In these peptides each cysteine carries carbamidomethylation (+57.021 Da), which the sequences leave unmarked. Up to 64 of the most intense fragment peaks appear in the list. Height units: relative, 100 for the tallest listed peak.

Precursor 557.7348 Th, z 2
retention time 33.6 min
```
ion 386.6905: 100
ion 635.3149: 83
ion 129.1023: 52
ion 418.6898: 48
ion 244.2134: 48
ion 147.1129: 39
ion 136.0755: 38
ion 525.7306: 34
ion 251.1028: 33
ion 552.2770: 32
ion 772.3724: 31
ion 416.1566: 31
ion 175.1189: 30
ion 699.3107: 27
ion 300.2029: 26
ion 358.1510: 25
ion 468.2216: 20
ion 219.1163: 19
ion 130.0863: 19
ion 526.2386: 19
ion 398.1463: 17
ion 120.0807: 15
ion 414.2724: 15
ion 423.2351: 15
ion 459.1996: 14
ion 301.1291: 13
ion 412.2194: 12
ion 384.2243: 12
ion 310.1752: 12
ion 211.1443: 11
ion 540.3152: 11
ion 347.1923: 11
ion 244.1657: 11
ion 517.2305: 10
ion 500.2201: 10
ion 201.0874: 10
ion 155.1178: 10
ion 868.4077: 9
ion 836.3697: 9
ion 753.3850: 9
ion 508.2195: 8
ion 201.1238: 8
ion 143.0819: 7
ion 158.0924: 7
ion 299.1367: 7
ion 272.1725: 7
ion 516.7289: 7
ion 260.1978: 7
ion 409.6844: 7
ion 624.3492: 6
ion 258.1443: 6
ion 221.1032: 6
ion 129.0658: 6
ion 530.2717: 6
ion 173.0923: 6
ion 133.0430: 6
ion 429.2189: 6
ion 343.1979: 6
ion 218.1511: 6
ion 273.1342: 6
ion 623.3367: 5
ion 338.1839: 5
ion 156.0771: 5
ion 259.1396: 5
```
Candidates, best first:
1) DYHM[Oxidation]EFTR - 0.99
Calculated mass: 1113.4549 Da | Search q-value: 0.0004 | Protein: Heat shock protein 70, putative (EHI_197860, C4M8K8) | Position in protein: 296-303 | Measured neutral mass: 1113.455 Da
Assigned peaks: {"y6-CH4SO(2+)": 386.69, "y5-CH4SO": 635.31, "y6(2+)": 418.69, "imm Y": 136.08, "a2": 251.10, "y4": 552.28, "y6-CH4SO": 772.37, "b3": 416.16, "y1": 175.12, "y5": 699.31, "y7-CH4SO(2+)": 468.22, "b3-H2O": 398.15, "imm F": 120.08, "y3": 423.24, "y7(2+)": 500.22, "y6": 836.37, "y1-NH3": 158.09, "y6-H2O(2+)": 409.68, "y2-NH3": 259.14}

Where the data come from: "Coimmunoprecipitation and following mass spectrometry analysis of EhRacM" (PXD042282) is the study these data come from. Taxon: Entamoeba histolytica HM-1:IMSS. Recorded for this sample: strain: HM-1:IMSS; material: trophozoites; genotype: HA-EhRacM overexpression; treatment: DSP crosslinking; medium: BIS medium; extract: anti-HA co-immunoprecipitation eluate. Peptides were produced with trypsin as the protease. Spectra were acquired on Orbitrap Fusion Lumos.